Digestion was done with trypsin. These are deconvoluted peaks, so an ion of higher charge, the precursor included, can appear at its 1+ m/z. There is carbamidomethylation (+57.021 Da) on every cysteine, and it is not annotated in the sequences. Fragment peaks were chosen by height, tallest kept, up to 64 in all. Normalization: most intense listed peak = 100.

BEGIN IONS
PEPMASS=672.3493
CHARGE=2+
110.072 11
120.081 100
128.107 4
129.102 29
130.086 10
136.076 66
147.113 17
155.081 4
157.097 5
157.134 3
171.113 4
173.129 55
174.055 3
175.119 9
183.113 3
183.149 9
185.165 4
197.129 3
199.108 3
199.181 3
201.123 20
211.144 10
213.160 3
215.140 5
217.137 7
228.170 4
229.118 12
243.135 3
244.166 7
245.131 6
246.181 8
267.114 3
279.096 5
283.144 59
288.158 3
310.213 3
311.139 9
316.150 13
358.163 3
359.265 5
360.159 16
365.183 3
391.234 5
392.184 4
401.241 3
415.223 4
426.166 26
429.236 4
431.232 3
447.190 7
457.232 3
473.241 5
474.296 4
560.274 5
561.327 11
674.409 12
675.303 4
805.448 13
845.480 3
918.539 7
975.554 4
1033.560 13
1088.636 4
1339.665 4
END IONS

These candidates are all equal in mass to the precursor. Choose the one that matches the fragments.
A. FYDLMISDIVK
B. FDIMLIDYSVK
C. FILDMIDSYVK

Best fit: A
Series b and y, matched ions: 11 for A, 2 for B and 2 for C.

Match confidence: firm, 99%
Labelled peaks: {"immonium F": 120.081, "immonium Y": 136.076, "a2": 283.144, "internal IS-CO": 173.129, "y1-H2O": 129.102, "b3": 426.166, "internal IS": 201.123, "y1": 147.113, "internal DLM": 360.159, "y9": 1033.560, "y7": 805.448, "internal ISD": 316.150, "internal DL": 229.118, "y6": 674.409, "y5": 561.327, "y1-NH3": 130.086, "b2": 311.139, "y2": 246.181, "internal LM-CO": 217.137, "internal MISD": 447.190, "y8": 918.539, "internal LM": 245.131, "y3": 359.265, "internal DLMI": 473.241, "internal YD": 279.096, "internal IV-CO": 185.165, "y4": 474.296, "internal ISDI": 429.236, "internal YDL": 392.184, "y2-H2O": 228.170, "internal IS-H2O": 183.113, "internal IV": 213.160}